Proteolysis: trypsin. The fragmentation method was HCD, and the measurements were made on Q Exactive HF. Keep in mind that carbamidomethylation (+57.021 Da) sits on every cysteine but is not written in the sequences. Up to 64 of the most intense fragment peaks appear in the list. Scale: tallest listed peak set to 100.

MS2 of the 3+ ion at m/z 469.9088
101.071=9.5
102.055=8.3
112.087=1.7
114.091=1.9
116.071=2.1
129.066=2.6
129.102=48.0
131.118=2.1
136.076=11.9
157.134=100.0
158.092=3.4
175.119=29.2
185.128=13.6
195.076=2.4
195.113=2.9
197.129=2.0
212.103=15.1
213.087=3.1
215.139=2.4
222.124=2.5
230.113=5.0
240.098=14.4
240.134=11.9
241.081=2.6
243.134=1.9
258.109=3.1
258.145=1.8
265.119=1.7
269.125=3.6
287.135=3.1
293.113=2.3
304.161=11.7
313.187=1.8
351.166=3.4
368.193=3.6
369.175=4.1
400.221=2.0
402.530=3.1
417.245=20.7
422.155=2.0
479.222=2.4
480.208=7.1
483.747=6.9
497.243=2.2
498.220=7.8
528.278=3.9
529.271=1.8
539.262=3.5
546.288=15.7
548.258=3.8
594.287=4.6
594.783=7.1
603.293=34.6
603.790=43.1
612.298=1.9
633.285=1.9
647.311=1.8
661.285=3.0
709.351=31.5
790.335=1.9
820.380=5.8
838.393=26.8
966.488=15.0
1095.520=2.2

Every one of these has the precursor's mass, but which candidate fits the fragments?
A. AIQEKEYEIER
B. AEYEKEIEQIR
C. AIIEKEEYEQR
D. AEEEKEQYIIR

Selected: A, AIQEKEYEIER.

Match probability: 99%
Annotation: 157.134 is a2 | 603.790 is y9-NH3++ | 603.293 is y9-H2O++ | 709.351 is y5 | 175.119 is y1 | 838.393 is y6 | 417.245 is y3 | 546.288 is y4 | 966.488 is y7 | 240.098 is int. QE-H2O | 185.128 is b2 | 136.076 is Y immonium | 240.134 is int. EK-H2O | 304.161 is y2 | 101.071 is Q immonium | 102.055 is E immonium | 483.747 is y7++ | 820.380 is y6-H2O | 230.113 is int. QE-CO | 528.278 is y4-H2O | 539.262 is y8-H2O++ | 158.092 is y1-NH3 | 287.135 is y2-NH3 | 258.109 is int. QE | 215.139 is int. EI-CO | 293.113 is int. EY | 400.221 is y3-NH3 | 422.155 is int. EYE | 243.134 is int. EI | 612.298 is y9++ | 258.145 is int. EK | 313.187 is b3 | 112.087 is R-NH3 immonium | 265.119 is int. EY-CO